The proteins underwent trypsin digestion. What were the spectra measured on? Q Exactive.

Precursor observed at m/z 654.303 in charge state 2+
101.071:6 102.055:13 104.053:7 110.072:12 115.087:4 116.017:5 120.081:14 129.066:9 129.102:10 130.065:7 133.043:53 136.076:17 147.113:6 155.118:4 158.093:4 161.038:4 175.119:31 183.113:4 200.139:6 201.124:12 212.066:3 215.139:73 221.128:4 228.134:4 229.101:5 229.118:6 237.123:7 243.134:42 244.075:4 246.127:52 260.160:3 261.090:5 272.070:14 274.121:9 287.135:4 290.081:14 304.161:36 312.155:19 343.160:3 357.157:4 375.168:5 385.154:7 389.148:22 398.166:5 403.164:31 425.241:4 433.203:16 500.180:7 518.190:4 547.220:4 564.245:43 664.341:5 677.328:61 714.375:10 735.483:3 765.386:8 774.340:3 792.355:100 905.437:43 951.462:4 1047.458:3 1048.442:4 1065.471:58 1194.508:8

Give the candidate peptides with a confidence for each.
IEC(+57.02)IDIMEER
Posterior probability: 99%

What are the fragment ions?
y1 175.119 | y2 304.161 | y3 433.203 | y4 564.245 | y5 677.328 | y6 792.355 | y7 905.437 | y8 1065.471 | y9 1194.508 | b2 243.134 | b3 403.164 | y1-NH3 158.093 | y2-NH3 287.135 | y4-NH3 547.220 | y6-H2O 774.340 | y8-H2O 1047.458 | y8-NH3 1048.442 | b3-H2O 385.154 | a2 215.139 | a3 375.168 | int(ID-CO) 201.124 | int(ID) 229.118 | int(C(+57.02)I-CO) 246.127 | int(ME) 261.090 | int(EC(+57.02)-H2O) 272.070 | int(C(+57.02)I) 274.121 | int(EC(+57.02)) 290.081 | int(C(+57.02)ID) 389.148 | int(EC(+57.02)ID) 518.190 | imm(E) 102.055 | imm(M) 104.053 | imm(C(cam)) 133.043

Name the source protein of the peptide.
Heterogeneous nuclear ribonucleoprotein A3 (hnrnpa3, A0A8C4DTD7), residues 134 to 143.

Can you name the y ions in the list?
y1, y2, y3, y4, y5, y6, y7, y8 and y9.

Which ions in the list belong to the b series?
b2 and b3.